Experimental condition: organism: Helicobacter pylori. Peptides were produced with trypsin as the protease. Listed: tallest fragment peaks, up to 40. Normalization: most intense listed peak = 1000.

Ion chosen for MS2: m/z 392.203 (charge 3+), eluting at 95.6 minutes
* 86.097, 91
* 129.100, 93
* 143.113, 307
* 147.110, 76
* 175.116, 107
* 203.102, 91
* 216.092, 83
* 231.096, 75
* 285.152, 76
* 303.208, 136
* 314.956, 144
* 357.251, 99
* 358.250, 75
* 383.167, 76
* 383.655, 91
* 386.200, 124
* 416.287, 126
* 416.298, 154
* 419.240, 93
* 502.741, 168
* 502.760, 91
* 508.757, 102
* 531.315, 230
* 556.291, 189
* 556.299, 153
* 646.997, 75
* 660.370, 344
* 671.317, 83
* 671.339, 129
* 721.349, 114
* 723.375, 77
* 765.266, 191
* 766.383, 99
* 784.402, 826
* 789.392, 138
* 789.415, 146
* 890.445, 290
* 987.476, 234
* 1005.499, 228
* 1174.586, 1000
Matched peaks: y1 +R at 175.116, y2 +K at 303.208, y3 +I at 416.298, y4 +D at 531.315, y5 +E at 660.370, y6 +E at 789.415, y7 +T at 890.445, y8^2+ +N at 502.760, b2 +[Carbamidomethyl]-IN at 285.152, b3 +T at 386.200, y8-17 at 987.476, p at 1174.586, immonium L/I at 86.097
Peptide matches:
1. [Carbamidomethyl]-INTEEDIKR (0.85)
2. anything else (0.15)
Mods: carbamidomethylation on the N-terminus
Matched intensity: 43%
From protein: Ribonucleoside-diphosphate reductase subunit alpha (nrdA, P55982)
Observed mass: 1173.587 Da
Stretches of unproven order: none